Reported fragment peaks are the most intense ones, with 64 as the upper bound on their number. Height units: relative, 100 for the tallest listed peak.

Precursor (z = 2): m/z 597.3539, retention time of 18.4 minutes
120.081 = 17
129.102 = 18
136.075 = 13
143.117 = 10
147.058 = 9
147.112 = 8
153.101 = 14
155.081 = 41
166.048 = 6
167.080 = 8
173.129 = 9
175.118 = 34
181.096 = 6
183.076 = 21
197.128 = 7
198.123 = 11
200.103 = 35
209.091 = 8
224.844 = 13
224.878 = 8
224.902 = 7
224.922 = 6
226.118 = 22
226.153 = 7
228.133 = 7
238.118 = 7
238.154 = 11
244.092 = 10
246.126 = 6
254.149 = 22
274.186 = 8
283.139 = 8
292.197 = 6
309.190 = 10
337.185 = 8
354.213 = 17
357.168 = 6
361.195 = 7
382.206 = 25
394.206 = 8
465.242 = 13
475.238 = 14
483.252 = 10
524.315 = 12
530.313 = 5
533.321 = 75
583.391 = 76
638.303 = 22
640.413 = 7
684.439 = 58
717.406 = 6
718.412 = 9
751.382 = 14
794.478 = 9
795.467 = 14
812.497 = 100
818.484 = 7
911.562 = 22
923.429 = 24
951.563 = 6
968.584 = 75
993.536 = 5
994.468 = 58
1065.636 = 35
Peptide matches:
* [+57.0215]-APGVQTPVIVR - 0.75
Matched peaks: y1 175.118 | y2 274.186 | y5 583.391 | y5^2 292.197 | y6 684.439 | y7 812.497 | y8 911.562 | y9 968.584 | y10 1065.636 | y10^2 533.321 | b2 226.118 | b3 283.139 | b4 382.206 | y7-H2O 794.478 | y7-NH3 795.467 | y9-NH3 951.563 | y10-H2O^2 524.315 | a2 198.123 | a4 354.213 | int(PG) 155.081 | int(PV) 197.128 | int(VQ) 228.133 | int(PGV) 254.149 | int(PGVQT) 483.252

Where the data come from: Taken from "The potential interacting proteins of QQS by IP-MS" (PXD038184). Sample from Arabidopsis thaliana. Recorded for this sample: material: anthers; time: flower stage 12-15; extract: immunoprecipitate. Proteolysis was carried out with trypsin. Fragmentation: HCD; instrument: LTQ.